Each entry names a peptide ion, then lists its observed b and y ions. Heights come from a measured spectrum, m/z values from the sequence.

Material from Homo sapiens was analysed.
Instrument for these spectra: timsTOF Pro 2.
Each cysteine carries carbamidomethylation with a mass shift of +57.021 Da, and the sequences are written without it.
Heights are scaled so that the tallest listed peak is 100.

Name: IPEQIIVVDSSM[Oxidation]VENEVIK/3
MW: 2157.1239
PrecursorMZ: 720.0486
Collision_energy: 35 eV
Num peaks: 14
468.245 28 b4
488.308 74 y4
489.252 64 y8++
576.284 100 y10++
581.329 76 b5
602.351 68 y5
683.332 92 y12++
731.393 92 y6
793.482 52 b7
892.550 62 b8
977.497 43 y8
1007.577 36 b9
1064.529 79 y9
1094.609 56 b10

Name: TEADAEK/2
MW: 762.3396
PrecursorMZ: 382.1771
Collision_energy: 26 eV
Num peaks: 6
231.098 75 b2
276.155 99 y2
347.193 82 y3
462.219 86 y4
533.257 92 y5
662.299 100 y6

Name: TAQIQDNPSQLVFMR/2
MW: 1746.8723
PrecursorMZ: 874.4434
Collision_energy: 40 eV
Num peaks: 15
301.151 69 b3
453.228 80 y3
542.293 58 b5
552.296 90 y4
657.320 70 b6
665.380 91 y5
771.363 56 b7
793.439 53 y6
880.471 100 y7
977.524 72 y8
1091.567 54 y9
1196.591 31 b11
1206.594 76 y10
1295.659 31 b12
1447.736 91 y12

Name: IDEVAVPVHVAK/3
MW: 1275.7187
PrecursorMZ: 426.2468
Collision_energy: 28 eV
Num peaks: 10
229.118 64 b2
358.161 54 b3
454.277 38 y4
457.229 58 b4
528.266 41 b5
553.346 70 y5
650.398 100 y6
749.467 77 y7
820.504 59 y8
919.572 79 y9

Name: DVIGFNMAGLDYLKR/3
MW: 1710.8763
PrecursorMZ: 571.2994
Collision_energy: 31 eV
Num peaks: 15
215.103 56 b2
303.214 26 y2
432.751 74 y7++
468.269 70 y8++
532.277 46 b5
579.361 38 y4
590.811 100 y10++
692.856 79 y12++
694.388 42 y5
749.398 74 y13++
807.472 43 y6
864.494 31 y7
935.531 60 y8
1066.571 55 y9
1180.614 50 y10

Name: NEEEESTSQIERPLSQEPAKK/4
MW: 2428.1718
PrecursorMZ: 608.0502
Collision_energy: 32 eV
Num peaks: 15
244.093 91 b2
275.208 42 y2
373.135 50 b3
443.298 94 y4
572.340 72 y5
577.338 88 y10++
641.859 94 y11++
698.401 97 y12++
700.399 100 y6
718.253 79 b6
762.431 92 y13++
787.431 70 y7
805.947 87 y14++
856.471 73 y15++
997.568 67 y9

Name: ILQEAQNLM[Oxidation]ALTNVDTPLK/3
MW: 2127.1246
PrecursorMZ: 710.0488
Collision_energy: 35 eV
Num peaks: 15
357.250 100 y3
484.277 30 b4
555.314 50 b5
573.324 45 y5
672.393 27 y6
683.372 33 b6
786.436 23 y7
797.415 44 b7
887.483 26 y8
910.499 27 b8
1000.567 26 y9
1008.028 47 y18++
1057.535 48 b9
1071.604 35 y10
1128.572 23 b10

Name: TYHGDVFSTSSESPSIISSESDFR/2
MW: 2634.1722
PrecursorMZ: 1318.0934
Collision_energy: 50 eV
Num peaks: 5
322.187 100 y2
673.294 91 b6
827.353 38 y7
1453.681 41 y13
1495.634 45 b14

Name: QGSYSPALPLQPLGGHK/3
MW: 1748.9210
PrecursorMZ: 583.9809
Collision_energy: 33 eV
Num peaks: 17
273.119 54 b3
398.215 39 y4
436.183 3 b4
473.777 48 y9++
511.299 46 y5
523.215 26 b5
530.319 37 y10++
608.352 100 y6
614.364 15 y12++
657.880 47 y13++
691.305 27 b7
736.410 28 y7
739.412 6 y14++
804.389 33 b8
849.494 40 y8
946.547 24 y9
1014.525 17 b10

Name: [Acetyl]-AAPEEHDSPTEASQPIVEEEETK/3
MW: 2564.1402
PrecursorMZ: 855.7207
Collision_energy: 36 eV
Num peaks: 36
248.160 24 y2
377.203 21 y3
488.704 40 b9++
488.745 24 y8++
506.246 51 y4
537.272 49 y9++
539.228 30 b10++
601.301 15 y10++
603.749 31 b11++
635.288 11 y5
639.268 100 b12++
644.817 29 y11++
677.289 8 b6
680.336 27 y12++
682.784 55 b13++
744.857 29 y13++
746.813 11 b14++
764.331 28 y6
792.316 16 b7
795.339 30 b15++
843.907 26 y15++
863.399 24 y7
879.348 30 b8
976.401 30 b9
976.483 21 y8
1073.536 100 y9
1077.448 13 b10
1077.987 19 y19++
1191.035 29 y21++
1201.595 29 y10
1206.491 25 b11
1226.554 30 y22++
1277.528 25 b12
1288.627 4 y11
1364.560 13 b13
1492.619 15 b14

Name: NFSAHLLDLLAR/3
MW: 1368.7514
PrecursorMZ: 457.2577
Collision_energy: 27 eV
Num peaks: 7
359.240 52 y3
472.324 79 y4
475.793 100 y8++
587.351 66 y5
670.331 53 b6
700.435 33 y6
813.519 36 y7

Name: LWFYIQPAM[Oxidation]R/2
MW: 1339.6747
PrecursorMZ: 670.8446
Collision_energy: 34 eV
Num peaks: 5
447.239 65 b3
490.244 66 y4
731.387 100 y6
894.450 64 y7
1041.519 59 y8

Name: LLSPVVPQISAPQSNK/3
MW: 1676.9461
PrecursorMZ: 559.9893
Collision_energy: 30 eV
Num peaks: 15
322.672 93 y6++
348.188 100 y3
510.329 36 b5
535.285 99 y10++
573.299 75 y5
609.397 78 b6
644.336 46 y6
706.450 35 b7
726.396 18 y14++
731.368 76 y7
834.508 50 b8
844.452 49 y8
947.592 47 b9
972.511 36 y9
1069.564 51 y10

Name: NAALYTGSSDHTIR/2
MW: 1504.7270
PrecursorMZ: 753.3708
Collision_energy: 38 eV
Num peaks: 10
257.124 64 b3
370.208 64 b4
691.341 38 b7
728.369 32 y6
815.401 63 y7
872.422 100 y8
973.470 32 y9
1136.533 44 y10
1249.617 38 y11
1320.654 42 y12